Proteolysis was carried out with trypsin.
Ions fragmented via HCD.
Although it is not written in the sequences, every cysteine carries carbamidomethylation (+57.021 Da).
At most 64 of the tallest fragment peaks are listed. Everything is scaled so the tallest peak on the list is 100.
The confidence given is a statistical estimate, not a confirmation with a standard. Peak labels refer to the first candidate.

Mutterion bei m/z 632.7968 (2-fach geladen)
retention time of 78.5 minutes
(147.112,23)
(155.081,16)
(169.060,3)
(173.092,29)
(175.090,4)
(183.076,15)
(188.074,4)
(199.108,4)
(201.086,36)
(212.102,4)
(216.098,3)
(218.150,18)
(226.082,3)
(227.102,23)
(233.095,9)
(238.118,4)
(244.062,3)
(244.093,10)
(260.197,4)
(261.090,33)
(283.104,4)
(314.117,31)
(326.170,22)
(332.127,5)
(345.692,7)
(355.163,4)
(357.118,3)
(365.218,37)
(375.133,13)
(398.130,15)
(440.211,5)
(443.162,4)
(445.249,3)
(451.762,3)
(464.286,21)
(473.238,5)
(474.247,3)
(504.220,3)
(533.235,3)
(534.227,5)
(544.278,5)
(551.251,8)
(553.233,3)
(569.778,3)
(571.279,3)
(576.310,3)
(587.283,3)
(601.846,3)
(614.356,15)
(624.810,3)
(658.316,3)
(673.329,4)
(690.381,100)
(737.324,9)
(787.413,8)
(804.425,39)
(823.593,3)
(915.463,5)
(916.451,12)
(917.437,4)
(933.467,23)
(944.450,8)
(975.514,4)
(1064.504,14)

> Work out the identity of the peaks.
147.11  y1
173.09  a2
183.08  b2-H2O
199.11  int PE-CO
201.09  b2
212.10  int NP
216.10  int EN-CO
218.15  y2
226.08  int EN-H2O
227.10  int PE
233.10  int ME-CO
244.09  int EN
261.09  int ME
314.12  b3-H2O
326.17  int PEV
332.13  b3
345.69  y6++
365.22  y3
375.13  int MEN
440.21  int NPEV
443.16  b4-H2O
464.29  y4
473.24  int PEVF
544.28  int PEVFA
690.38  y6
804.43  y7
915.46  y8-H2O
933.47  y8
1064.50  y9

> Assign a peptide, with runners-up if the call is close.
EAMENPEVFAK - 0.99

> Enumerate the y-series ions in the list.
y1, y2, y3, y4, y6, y7, y8 and y9.

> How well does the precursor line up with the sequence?
From the calculated m/z, 632.7975, an error of -1.2 ppm follows.

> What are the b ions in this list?
b2 and b3.

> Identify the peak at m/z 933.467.
The peak at m/z 933.467 is assigned to y8, which represents the last 8 residues (ENPEVFAK), charge 1+.